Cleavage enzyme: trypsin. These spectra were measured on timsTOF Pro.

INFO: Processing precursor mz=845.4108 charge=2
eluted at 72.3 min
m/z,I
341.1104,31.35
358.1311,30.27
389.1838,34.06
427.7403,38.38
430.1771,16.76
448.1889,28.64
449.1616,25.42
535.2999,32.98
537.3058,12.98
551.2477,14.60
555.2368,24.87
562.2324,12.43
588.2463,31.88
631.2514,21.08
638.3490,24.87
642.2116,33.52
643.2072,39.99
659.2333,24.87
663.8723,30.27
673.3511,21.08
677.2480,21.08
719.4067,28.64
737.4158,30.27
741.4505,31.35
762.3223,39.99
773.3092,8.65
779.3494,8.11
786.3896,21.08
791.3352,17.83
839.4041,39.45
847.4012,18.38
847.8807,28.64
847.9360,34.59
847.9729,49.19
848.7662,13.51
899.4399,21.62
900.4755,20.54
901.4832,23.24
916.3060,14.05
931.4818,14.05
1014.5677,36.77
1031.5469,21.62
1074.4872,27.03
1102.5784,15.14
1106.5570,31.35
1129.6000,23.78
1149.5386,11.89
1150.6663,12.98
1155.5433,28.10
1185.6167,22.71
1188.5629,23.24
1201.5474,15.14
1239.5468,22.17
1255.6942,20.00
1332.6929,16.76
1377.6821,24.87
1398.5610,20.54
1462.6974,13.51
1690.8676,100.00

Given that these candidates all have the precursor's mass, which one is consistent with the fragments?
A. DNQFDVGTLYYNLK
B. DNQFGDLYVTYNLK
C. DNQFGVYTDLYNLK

Option B.

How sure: 99%
Annotated peaks: b3-NH3 at 341.11, b3 at 358.13, y4 at 537.31, b5 at 562.23, y5 at 638.35, b6-H2O at 659.23, b6 at 677.25, y6-H2O at 719.41, y6 at 737.42, b7-NH3 at 773.31, y7 at 900.48, y7 isotope at 901.48, y10 at 1185.62, y11 at 1332.69